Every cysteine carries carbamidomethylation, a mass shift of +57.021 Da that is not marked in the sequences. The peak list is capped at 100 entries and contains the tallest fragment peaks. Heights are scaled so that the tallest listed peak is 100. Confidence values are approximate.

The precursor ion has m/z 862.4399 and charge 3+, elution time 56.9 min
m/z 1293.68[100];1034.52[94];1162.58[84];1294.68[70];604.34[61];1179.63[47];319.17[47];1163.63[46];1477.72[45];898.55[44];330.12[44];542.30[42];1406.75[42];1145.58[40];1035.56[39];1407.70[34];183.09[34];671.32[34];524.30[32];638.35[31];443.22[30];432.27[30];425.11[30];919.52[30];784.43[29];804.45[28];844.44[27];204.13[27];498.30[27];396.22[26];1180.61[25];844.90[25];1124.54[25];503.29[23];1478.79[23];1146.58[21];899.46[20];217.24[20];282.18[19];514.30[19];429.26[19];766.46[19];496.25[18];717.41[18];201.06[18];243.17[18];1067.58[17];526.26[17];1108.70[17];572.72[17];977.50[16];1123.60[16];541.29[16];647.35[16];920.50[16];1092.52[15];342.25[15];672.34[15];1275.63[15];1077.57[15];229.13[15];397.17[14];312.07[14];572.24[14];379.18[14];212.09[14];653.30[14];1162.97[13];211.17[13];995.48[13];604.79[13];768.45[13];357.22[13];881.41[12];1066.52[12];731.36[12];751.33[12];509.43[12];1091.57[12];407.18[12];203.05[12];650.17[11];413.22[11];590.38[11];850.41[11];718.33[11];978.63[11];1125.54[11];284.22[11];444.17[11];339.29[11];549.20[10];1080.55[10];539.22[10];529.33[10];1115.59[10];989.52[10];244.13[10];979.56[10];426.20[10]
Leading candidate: EAELVEINPLAIMQDDSITALDGK
ID confidence: almost certain
PTMs: none
Molecular formula: C111H185N27O41S
Matched intensity: 65%
Assignments:
mz,ion
183.09,b2-H2O
201.06,b2
204.13,y2
319.17,y3
330.12,b3
432.27,y4
443.22,b4
444.17,b4 iso1
503.29,y5
514.30,a5
524.30,b5-H2O
542.30,b5
604.34,y6
647.35,y12++ or b12++
653.30,b6-H2O
671.32,b6
672.34,b6 iso1
717.41,y7
718.33,y7 iso1
766.46,b7-H2O
784.43,b7
804.45,y8
844.44,y16++
881.41,b8-NH3
898.55,b8
899.46,b8 iso1
919.52,y9
920.50,y9 iso1
977.50,b9-H2O
978.63,b9-H2O iso1
995.48,b9
1034.52,y10
1035.56,y10 iso1
1077.57,b20++
1091.57,b10-NH3
1108.70,b10
1145.58,y11-NH3
1146.58,y11-NH3 iso1
1162.58,y11
1179.63,b11
1180.61,b11 iso1
1293.68,y12
1294.68,y12 iso1
1406.75,y13
1407.70,y13 iso1
1477.72,y14
1478.79,y14 iso1

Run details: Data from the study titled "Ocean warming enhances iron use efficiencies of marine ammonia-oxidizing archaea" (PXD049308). In terms of species, the sample is from Nitrosopumilus maritimus SCM1. Sample details: strain: SCM1; material: whole cells; medium: trace metal clean medium with 1 mM ammonia. Enzyme: trypsin. Instrument used: Orbitrap Fusion. Low-resolution MS/MS; allow 0.5 m/z on fragment masses.